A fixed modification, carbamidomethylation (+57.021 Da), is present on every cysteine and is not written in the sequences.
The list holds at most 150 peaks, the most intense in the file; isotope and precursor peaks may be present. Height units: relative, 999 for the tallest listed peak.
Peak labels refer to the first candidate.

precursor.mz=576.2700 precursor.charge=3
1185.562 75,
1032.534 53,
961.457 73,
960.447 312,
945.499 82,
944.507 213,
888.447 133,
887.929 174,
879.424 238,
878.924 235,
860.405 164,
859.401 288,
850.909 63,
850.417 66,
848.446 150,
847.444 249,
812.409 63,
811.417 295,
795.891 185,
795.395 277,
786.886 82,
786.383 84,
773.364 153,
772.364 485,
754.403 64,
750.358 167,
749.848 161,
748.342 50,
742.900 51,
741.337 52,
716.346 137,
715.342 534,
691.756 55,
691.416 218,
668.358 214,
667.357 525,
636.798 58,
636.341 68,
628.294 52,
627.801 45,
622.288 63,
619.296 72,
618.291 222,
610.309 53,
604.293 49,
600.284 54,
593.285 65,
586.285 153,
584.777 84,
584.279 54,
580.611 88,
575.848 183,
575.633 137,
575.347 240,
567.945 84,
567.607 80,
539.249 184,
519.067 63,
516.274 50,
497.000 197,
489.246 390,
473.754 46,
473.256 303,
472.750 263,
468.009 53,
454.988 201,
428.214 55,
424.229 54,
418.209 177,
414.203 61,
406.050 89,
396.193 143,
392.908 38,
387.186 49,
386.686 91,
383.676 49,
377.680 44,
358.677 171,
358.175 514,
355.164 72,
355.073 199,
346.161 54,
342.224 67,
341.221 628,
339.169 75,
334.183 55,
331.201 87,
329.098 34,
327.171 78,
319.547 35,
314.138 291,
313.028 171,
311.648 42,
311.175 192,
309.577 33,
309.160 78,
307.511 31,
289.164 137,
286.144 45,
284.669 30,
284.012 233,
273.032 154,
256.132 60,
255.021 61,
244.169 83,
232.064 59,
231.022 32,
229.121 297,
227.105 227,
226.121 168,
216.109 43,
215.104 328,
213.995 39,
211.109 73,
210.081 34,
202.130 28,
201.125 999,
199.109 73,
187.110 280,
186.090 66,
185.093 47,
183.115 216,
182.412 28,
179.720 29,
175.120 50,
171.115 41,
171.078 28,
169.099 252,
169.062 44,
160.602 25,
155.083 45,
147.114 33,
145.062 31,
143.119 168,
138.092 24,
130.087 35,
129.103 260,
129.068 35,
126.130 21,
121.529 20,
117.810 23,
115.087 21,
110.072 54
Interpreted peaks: 175.12 [y1+], 289.16 [y2+], 418.21 [y3+], 489.25 [y4+], 618.29 [y5+], 715.34 [y6+], 358.18 [y6++], 772.36 [y7+], 386.69 [y7++], 859.40 [y8+], 960.45 [y9+], 1185.56 [y11+], 593.29 [y11++], 636.80 [y12++], 749.85 [y14++], 229.12 [b2+], 600.28 [y5-H2O+], 377.68 [y7-H2O++], 584.28 [y11-H2O++], 627.80 [y12-H2O++], 741.34 [y14-NH3++], 211.11 [b2-H2O+], 201.13 [a2+], 309.16 [internal PQT-H2O], 314.14 [internal PES], 327.17 [internal PQT], 355.16 [internal GPEA], 414.20 [internal SPQT], 539.25 [internal PESPQ], 202.13 [a2+ 13C], 358.68 [y6++ 13C], 387.19 [y7++ 13C], 619.30 [y5+ 13C], 716.35 [y6+ 13C], 773.36 [y7+ 13C], 860.41 [y8+ 13C], 961.46 [y9+ 13C]
Candidate: EVPESPQTSGPEAENR (confident)
Mods: none | Formula: C70H111N21O30 | Monoisotopic mass: 1725.7806 Da | Share of listed intensity explained: 36% | Species: Homo sapiens | Precursor neutral mass: 1725.788 Da

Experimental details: The sample was taken from Homo sapiens. The data were collected using HCD fragmentation.